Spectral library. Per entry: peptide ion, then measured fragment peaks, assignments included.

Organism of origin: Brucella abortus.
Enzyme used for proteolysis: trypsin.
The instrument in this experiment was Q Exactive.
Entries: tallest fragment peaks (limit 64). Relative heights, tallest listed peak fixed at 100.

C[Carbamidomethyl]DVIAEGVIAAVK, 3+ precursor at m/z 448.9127
129.102 : 45 <y1-H2O>
130.086 : 7 <y1-NH3>
147.114 : 14 <y1>
149.034 : 14
151.041 : 5
167.056 : 18
168.057 : 6
169.053 : 6
185.128 : 14
186.125 : 7
187.126 : 12
204.135 : 64
208.611 : 6
211.144 : 7
213.088 : 8
223.065 : 15
224.064 : 6
227.042 : 5
256.164 : 7
276.090 : 27
288.118 : 6
317.220 : 6 <y3>
319.161 : 24
326.173 : 28
343.018 : 6
344.016 : 9
359.029 : 6
360.029 : 45
361.027 : 74
362.028 : 100
363.026 : 54
375.135 : 40 <b3>
385.232 : 6 <y8-NH3++>
388.257 : 28 <y4>
398.206 : 16
399.219 : 6
416.215 : 97
427.219 : 9
430.091 : 6
432.084 : 6
488.214 : 6 <b4>
501.341 : 36 <y5>
522.291 : 7
529.298 : 25
540.303 : 19
559.254 : 6 <b5>
602.347 : 5
657.430 : 13 <y7>
684.369 : 17
702.385 : 8
787.473 : 5
797.459 : 8
815.475 : 15
816.460 : 6
Chance of being right: 0.99

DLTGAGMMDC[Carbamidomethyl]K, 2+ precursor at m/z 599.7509
129.091 : 6
130.087 : 2 <y1-NH3>
131.082 : 3 <internal TG-CO>
133.044 : 1 <imm. C(cam)>
141.102 : 4
147.113 : 4 <y1>
152.107 : 1
156.102 : 2
159.077 : 16 <internal TG>
175.119 : 4
183.113 : 5
201.124 : 100 <a2>
207.114 : 1
212.031 : 5
229.119 : 28 <b2>
230.114 : 4 <internal TGA>
241.129 : 2
255.134 : 1
260.107 : 2 <internal AGM>
276.066 : 2 <internal DC[Carbamidomethyl]>
282.145 : 2
284.160 : 5
287.135 : 2 <internal TGAG>
289.125 : 7
290.118 : 2 <y2-NH3>
307.144 : 48 <y2>
312.156 : 2 <b3-H2O>
330.166 : 4 <b3>
342.177 : 2
345.140 : 4
352.197 : 4
369.177 : 6 <b4-H2O>
372.170 : 1
375.197 : 1
387.180 : 2
407.103 : 2 <internal MDC[Carbamidomethyl]>
418.175 : 1
422.170 : 19 <y3>
435.141 : 1 <internal GMMD>
440.217 : 2 <b5-H2O>
458.226 : 1 <b5>
465.283 : 2
476.683 : 2
535.207 : 1 <y4-H2O>
553.211 : 22 <y4>
563.201 : 1
646.244 : 2
663.288 : 9
664.258 : 2
676.377 : 4
684.250 : 11 <y5>
694.389 : 6
723.253 : 1
741.274 : 42 <y6>
774.319 : 4
791.349 : 9
807.471 : 6
812.312 : 17 <y7>
851.326 : 1 <y8-H2O>
869.334 : 39 <y8>
890.414 : 7
906.541 : 2
952.369 : 2 <y9-H2O>
970.383 : 30 <y9>
Chance of being right: 0.99

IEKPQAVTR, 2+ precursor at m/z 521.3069
129.103 : 46
130.103 : 2
136.063 : 5
147.114 : 2
149.047 : 2
152.057 : 4
159.105 : 4
167.056 : 5
175.119 : 8 <y1>
212.204 : 2
213.162 : 1
215.141 : 12 <a2>
223.065 : 1
226.121 : 3 <internal PQ>
240.135 : 18 <internal EK-H2O>
243.135 : 6 <b2>
258.148 : 2 <internal EK>
276.169 : 2 <y2>
297.159 : 3 <internal PQA>
299.062 : 11
301.061 : 13
304.163 : 5
307.147 : 2
308.147 : 3
309.141 : 11
336.196 : 10 <y6++>
346.976 : 5
361.029 : 3
375.209 : 3
391.732 : 4 <y7-NH3++>
396.226 : 2 <internal PQAV>
400.244 : 22 <y7++>
417.034 : 3
422.232 : 2
446.273 : 4 <y4>
455.764 : 2 <y8-H2O++>
464.768 : 3 <y8++>
525.207 : 4
574.334 : 6 <y5>
654.358 : 3 <y6-NH3>
671.385 : 100 <y6>
698.328 : 2
737.251 : 2
799.480 : 15 <y7>
928.521 : 6 <y8>
Chance of being right: 0.99